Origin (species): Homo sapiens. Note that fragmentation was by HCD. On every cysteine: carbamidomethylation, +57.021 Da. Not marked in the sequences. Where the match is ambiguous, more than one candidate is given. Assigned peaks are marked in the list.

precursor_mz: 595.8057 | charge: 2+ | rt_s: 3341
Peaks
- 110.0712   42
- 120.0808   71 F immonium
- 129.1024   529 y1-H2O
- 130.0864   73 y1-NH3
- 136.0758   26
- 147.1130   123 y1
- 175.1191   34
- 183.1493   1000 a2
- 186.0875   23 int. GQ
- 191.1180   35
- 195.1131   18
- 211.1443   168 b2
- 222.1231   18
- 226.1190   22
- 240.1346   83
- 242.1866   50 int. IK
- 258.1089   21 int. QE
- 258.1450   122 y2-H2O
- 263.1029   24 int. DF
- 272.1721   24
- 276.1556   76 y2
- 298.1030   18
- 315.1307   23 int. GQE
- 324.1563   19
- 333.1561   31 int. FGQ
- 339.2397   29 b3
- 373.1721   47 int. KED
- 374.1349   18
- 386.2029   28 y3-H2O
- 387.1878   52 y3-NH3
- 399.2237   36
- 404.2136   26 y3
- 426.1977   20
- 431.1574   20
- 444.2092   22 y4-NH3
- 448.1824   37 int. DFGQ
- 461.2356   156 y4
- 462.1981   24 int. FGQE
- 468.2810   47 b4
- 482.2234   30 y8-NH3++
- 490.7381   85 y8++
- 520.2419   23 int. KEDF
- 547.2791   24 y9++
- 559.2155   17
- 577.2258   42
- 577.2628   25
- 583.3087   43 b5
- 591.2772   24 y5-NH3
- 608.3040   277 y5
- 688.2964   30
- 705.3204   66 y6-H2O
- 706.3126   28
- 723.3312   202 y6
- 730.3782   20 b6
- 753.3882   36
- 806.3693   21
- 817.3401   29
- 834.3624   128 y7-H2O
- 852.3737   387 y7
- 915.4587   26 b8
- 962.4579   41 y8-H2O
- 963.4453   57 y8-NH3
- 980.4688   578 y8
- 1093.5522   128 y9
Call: PIKEDFGQEK, secure, 99%
PTMs: none; Elemental formula: C53H83N13O18; Calculated mass: 1189.5979 Da; Mass error: -0.9 ppm; Protein match: Microtubule-associated protein 1B (MAP1B, P46821); Taxon: Homo sapiens; Measured neutral mass: 1189.597 Da; Order not shown by the fragments: none